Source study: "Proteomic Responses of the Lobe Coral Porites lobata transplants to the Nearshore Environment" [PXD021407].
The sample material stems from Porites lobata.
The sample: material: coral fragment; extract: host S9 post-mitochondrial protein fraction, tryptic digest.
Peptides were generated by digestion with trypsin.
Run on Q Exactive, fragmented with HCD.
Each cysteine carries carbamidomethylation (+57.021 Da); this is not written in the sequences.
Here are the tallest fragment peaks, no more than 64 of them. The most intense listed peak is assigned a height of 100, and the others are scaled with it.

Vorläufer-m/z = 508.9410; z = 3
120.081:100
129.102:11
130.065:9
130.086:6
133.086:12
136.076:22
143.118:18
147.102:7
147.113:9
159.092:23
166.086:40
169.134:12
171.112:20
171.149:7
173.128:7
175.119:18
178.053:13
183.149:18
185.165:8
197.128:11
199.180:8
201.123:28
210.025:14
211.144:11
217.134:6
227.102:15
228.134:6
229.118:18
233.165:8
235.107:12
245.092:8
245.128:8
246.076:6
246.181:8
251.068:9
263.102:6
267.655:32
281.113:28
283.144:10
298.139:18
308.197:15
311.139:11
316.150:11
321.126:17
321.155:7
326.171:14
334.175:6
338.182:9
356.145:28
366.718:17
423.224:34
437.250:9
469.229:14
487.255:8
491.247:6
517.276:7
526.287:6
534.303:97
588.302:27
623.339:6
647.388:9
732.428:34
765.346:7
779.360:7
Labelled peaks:
* 175.119 = y1 +R
* 338.182 = y2 +Y
* 437.250 = y3 +V
* 534.303 = y4 +P
* 267.655 = y4++
* 647.388 = y5 +L
* 311.139 = b2 +FY
* 765.346 = b6
* 321.155 = y2-NH3
* 517.276 = y4-NH3
* 283.144 = a2
* 326.171 = internal VPE
* 356.145 = internal PEE
* 469.229 = internal PEEL
* 120.081 = imm(F)
* 136.076 = imm(Y)
Call: FYVPEELLPVYR (prob. 0.99)
Modified residues: none; Calculated monoisotopic mass: 1523.8024 Da; Error: -0.8 ppm; Share of listed intensity explained: 38%; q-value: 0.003; Protein: Pyridoxal kinase (PLOB_00049195, A0ABN8Q1K1); Position in protein: 124-135; Protein's organism: Porites lobata; Order not fixed by the main ion series: F1-Y2, V3-E6